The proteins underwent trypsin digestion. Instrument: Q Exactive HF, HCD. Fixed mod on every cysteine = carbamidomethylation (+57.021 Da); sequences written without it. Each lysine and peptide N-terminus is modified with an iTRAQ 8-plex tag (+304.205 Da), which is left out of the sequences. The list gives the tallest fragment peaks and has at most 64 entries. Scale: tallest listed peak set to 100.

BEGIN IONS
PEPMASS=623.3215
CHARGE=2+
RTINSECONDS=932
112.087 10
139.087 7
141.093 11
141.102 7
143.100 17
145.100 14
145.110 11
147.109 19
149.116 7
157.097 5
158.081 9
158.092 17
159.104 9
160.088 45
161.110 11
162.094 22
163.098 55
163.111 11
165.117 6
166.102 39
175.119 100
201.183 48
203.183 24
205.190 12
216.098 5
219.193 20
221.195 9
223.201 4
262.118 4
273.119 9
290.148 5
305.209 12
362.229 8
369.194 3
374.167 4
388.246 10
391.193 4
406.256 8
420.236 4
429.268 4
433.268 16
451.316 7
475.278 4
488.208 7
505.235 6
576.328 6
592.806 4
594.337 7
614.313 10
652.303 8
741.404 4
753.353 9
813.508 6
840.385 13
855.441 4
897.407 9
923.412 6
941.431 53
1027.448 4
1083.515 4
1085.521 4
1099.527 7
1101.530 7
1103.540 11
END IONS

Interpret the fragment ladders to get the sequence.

The precursor ion at m/z 623.3215 carries charge 2+, so its neutral mass is 1244.628 Da.

With water plus a proton (19.018) as the starting point, the y ladder from the C-terminus reads:
y1 175.119: +156.101 = R
y2 290.148: +115.029 = D
y3 391.193: +101.045 = T
y4 505.235: +114.042 = N
y5 652.303: +147.068 = F
y6 753.353: +101.050 = T
y7 840.385: +87.032 = S
Last y ion to whole peptide (MH+): 405.25 = T with the terminal +304.21

b ladder as read from the N-terminus, with a proton (1.007) as the base:
b1 406.256: +405.249 = T with the terminal +304.21
b3 594.337: +188.081 = a gap consistent with G + M, or S + T
b4 741.404: +147.067 = F
b5 855.441: +114.037 = N
Gap from the last b ion to MH+ - H2O: 372.18 = an unassigned stretch

The spectrum matches TSTFNTDR, whose calculated mass is 1244.630 Da.

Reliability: 99%
Peaks accounted for:
- immonium R-NH3, 112.087
- y(1)-NH3, 158.092
- y(1), 175.119
- y(2)-NH3, 273.119
- y(2), 290.148
- tag ion, 305.209
- y(3)-NH3, 374.167
- y(3), 391.193
- b(1), 406.256
- b(2)-H2O, 475.278
- y(4)-NH3, 488.208
- y(4), 505.235
- b(3)-H2O, 576.328
- b(3), 594.337
- precursor-H2O^2, 614.313
- y(5), 652.303
- b(4), 741.404
- y(6), 753.353
- y(7), 840.385
- b(5), 855.441